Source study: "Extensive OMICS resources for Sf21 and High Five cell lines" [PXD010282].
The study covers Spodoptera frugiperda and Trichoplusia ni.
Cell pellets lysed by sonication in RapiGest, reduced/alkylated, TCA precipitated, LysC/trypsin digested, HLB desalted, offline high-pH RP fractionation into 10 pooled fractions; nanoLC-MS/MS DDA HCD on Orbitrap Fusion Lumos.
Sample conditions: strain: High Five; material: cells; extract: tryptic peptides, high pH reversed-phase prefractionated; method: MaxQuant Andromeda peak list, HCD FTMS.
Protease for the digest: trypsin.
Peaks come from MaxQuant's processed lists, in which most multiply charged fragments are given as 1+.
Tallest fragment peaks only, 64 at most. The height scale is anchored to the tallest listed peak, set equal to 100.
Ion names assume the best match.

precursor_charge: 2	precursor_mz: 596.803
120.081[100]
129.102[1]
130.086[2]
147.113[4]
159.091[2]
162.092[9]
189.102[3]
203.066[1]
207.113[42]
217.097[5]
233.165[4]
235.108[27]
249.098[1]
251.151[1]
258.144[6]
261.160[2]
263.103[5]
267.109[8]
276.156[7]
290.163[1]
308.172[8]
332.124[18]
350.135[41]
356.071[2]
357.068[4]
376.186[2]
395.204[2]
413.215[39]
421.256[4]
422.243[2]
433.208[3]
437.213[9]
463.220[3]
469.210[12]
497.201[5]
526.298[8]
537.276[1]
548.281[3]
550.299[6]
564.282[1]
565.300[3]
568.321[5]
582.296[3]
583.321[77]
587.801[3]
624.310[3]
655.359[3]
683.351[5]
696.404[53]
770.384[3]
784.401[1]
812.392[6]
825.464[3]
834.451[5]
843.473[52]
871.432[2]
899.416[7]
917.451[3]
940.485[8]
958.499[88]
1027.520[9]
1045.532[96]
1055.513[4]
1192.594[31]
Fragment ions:
- F immonium, 120.08
- y1-H2O, 129.10
- y1-NH3, 130.09
- y1, 147.11
- int SD, 203.07
- a2, 207.11
- b2-H2O, 217.10
- int FL-CO, 233.17
- b2, 235.11
- int HE-H2O, 249.10
- int LH, 251.15
- y2-H2O, 258.14
- int FL, 261.16
- int DF, 263.10
- int HE, 267.11
- y2, 276.16
- int GLH, 308.17
- b3-H2O, 332.12
- b3, 350.14
- int DFL, 376.19
- y3-H2O, 395.20
- y3, 413.22
- int LGLH, 421.26
- y7^2, 422.24
- int DFLG, 433.21
- int GLHE, 437.21
- int SDFL, 463.22
- a4, 469.21
- b4, 497.20
- y4, 526.30
- y5, 583.32
- precursor-H2O^2, 587.80
- y6, 696.40
- y7-H2O, 825.46
- y7, 843.47
- b8, 917.45
- y8-H2O, 940.49
- y8, 958.50
- y9-H2O, 1027.52
- y9, 1045.53
- precursor, 1192.59
Call: FSDFLGLHEK [0.99]
Modified residues: none; Molecular formula: C56H81N13O16; Monoisotopic mass: 1191.5924 Da; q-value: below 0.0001; Observed mass: 1191.591 Da